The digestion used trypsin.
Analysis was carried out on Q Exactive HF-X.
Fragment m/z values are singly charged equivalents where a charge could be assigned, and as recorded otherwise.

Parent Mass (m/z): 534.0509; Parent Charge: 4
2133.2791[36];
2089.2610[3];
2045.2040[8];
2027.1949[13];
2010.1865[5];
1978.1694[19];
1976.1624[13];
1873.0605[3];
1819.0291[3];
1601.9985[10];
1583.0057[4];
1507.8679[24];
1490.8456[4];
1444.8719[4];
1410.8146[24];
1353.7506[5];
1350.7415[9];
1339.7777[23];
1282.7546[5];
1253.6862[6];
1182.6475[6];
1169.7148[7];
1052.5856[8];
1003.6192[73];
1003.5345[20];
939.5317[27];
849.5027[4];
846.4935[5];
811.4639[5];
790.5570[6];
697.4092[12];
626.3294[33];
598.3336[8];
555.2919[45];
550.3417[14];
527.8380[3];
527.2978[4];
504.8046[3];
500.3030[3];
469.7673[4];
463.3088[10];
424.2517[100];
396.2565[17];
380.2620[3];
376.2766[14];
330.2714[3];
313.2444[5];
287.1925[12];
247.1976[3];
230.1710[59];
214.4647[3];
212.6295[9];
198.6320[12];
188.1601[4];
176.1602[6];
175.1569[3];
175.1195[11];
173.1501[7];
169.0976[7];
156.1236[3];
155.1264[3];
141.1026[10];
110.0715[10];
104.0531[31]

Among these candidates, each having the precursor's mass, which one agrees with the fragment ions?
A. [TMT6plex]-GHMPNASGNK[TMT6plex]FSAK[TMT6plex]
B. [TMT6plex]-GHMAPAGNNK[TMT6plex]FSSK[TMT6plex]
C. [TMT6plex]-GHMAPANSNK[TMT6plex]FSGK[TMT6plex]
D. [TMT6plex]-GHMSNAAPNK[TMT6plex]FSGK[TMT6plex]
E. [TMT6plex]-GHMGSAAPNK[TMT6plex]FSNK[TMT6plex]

Option B. Totals of matched b and y ions: 5 for A, 14 for B, 9 for C, 5 for D and 5 for E.

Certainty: 99%
Marked peaks: 104.0531: imm M | 110.0715: imm H | 141.1026: internal-AP-CO | 169.0976: internal-AP | 212.6295: b2++ | 230.1710: tag ion | 287.1925: b1+ | 376.2766: y1+ | 396.2565: a2+ | 424.2517: b2+ | 463.3088: y2+ | 527.2978: a3+ | 527.8380: y5++ | 550.3417: y3+ | 555.2919: b3+ | 598.3336: a4+ | 626.3294: b4+ | 697.4092: y4+ | 811.4639: internal-PAGNNK[TMT6plex] | 1282.7546: y7+ | 1339.7777: y8+ | 1410.8146: y9+ | 1490.8456: y10-NH3+ | 1507.8679: y10+